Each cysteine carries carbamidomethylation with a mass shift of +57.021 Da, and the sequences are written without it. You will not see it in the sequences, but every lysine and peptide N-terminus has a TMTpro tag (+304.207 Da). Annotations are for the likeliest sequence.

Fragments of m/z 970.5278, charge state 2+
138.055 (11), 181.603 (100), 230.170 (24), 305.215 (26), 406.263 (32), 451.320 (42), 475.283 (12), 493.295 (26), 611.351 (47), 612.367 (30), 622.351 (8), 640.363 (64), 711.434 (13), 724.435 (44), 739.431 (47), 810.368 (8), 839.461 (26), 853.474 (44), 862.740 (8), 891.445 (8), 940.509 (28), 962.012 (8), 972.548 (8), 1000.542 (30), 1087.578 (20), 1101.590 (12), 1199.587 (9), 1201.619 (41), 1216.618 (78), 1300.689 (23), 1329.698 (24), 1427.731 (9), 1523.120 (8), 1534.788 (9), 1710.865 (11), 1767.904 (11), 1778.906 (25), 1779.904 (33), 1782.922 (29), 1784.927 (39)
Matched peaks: tag ion at 305.22, b1 at 406.26, y1 at 451.32, b2-H2O at 475.28, b2 at 493.30, y2 at 611.35, a3 at 612.37, b3-H2O at 622.35, b3 at 640.36, a4 at 711.43, y3 at 724.44, b4 at 739.43, y4 at 839.46, b5 at 853.47, y5 at 940.51, prec-NH3^2+ at 962.01, a6 at 972.55, b6 at 1000.54, y6 at 1087.58, b7 at 1101.59, b8-NH3 at 1199.59, y7 at 1201.62, b8 at 1216.62, y8 at 1300.69, b9 at 1329.70, y10 at 1534.79
Peptide candidates:
#1 TSFVNFTDICK (99%)
Modified residues: only the fixed ones; Elemental formula: C75[13C]14H140N16[15N]4O25S; Monoisotopic mass: 1939.0370 Da; Explained intensity: 70%; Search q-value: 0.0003; From protein: Eukaryotic translation initiation factor 2 subunit 2 (Eif2s2, Q99L45); Residues: 215-225; Species: Mus musculus; Precursor neutral mass: 1939.041 Da; Order not shown by the fragments: none

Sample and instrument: Species sampled: Mus musculus. The sample: multiplex: pooled TMTpro-16plex channels of mixed experimental conditions. Digestion protease: trypsin. The fragmentation method was HCD, and the measurements were made on Orbitrap Eclipse.